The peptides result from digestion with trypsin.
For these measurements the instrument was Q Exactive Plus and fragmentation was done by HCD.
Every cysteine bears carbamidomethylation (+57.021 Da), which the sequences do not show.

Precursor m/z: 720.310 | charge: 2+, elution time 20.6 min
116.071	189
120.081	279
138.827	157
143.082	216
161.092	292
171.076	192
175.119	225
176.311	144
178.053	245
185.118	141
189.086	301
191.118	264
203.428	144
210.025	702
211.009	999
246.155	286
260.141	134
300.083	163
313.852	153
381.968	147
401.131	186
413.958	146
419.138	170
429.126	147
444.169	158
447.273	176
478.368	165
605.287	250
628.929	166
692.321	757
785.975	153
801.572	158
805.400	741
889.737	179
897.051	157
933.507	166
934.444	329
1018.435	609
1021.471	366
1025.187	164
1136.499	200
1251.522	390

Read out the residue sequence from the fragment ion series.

Neutral precursor mass: 1438.605 Da, from m/z 720.310 at charge 2+.

For the y series, read from the C-terminus and start from water plus a proton (19.018):
y1 175.119: +156.101 = R
y2 246.155: +71.036 = A
y(n) 605.287: +359.132 = a gap of unknown composition
y(n) 692.321: +87.034 = S
y(n) 805.400: +113.079 = L/I
y(n) 934.444: +129.044 = E
y(n) 1021.471: +87.027 = S
y(n) 1136.499: +115.028 = D
y(n) 1251.522: +115.023 = D
What remains between the final y ion and the whole peptide (MH+)? 188.09 = maybe S + T; order not shown

b series | from N-terminus | start H+ (1.007):
b2 189.086: +188.079 = maybe G + M, or S + T; order not shown
b4 419.138: +230.052 = maybe D + D

What the steps support is <gap 188.079>DDSELS<gap 359.132>AR; they leave the rest open. Any L could be I.

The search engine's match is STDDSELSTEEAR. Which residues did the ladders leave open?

ST accounts for the 188.079 gap (calc. 188.080).
TEE accounts for the 359.132 gap (calc. 359.133).
Whole peptide: calculated 1438.606 Da, measured 1438.605.

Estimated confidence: 99%
Labelled peaks: 161.092 is a2, 171.076 is b2-H2O, 175.119 is y1, 189.086 is b2, 246.155 is y2, 401.131 is b4-H2O, 419.138 is b4, 605.287 is y5, 692.321 is y6, 805.400 is y7, 934.444 is y8, 1021.471 is y9, 1136.499 is y10, 1251.522 is y11